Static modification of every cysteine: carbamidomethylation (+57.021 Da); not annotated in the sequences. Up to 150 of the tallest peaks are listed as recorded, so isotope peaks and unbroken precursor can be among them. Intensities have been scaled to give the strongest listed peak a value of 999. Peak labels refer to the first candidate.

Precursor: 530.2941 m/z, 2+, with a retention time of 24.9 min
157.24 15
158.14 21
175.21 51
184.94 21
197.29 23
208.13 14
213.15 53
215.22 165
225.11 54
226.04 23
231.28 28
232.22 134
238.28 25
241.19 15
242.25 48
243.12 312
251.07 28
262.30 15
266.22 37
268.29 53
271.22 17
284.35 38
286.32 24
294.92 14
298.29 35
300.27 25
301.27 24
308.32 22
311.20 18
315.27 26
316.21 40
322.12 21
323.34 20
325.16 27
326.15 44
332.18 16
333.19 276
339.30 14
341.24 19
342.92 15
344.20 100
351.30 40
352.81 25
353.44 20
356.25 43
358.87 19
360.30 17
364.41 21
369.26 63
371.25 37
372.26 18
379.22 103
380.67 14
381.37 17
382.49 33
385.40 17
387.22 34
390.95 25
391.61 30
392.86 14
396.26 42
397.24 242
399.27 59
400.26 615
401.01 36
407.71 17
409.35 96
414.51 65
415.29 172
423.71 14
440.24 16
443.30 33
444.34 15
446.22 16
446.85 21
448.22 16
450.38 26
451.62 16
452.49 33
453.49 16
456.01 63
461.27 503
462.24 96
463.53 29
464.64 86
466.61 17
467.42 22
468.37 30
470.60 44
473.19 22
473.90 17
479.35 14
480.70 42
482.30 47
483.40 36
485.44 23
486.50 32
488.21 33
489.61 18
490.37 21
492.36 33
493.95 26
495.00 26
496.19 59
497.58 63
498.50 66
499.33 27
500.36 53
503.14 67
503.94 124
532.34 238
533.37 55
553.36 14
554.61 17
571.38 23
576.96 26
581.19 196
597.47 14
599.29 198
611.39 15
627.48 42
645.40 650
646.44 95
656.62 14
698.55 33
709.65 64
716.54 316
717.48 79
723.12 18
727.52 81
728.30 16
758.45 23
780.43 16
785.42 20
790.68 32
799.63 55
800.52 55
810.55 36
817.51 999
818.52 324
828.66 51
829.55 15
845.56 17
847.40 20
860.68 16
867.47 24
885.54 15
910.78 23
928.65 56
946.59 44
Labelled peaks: 175.21 y(1), 232.22 y(2), 333.19 y(3), 461.27 y(4), 532.34 y(5), 645.40 y(6), 716.54 y(7), 817.51 y(8), 409.35 y(8)^2+, 946.59 y(9), 243.12 b(2), 344.20 b(3), 415.29 b(4), 599.29 b(6), 727.52 b(7), 158.14 y(1)-17, 315.27 y(3)-18, 443.30 y(4)-18, 400.26 y(8)-18^2+, 225.11 b(2)-18, 326.15 b(3)-18, 397.24 b(4)-18, 810.55 b(8)-18, 867.47 b(9)-18, 215.22 a(2), 387.22 a(4), 462.24 y(4) 13C, 533.37 y(5) 13C, 646.44 y(6) 13C, 717.48 y(7) 13C, 818.52 y(8) 13C
Proposed sequence: IQ[+0.9840]TALAQTGR, probable
PTMs: deamidation on Q2
Backbone bonds with an ion: 9 of 9
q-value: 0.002
Observed mass: 1058.574 Da
Order not shown by the fragments: none

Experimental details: Conditions of this sample: organism: Oscillatoria lutea; material: cell envelope. The digest was prepared with trypsin. Spectra from LTQ Orbitrap Elite, fragmentation method CID. MS2 resolution: low (0.5 m/z tolerance).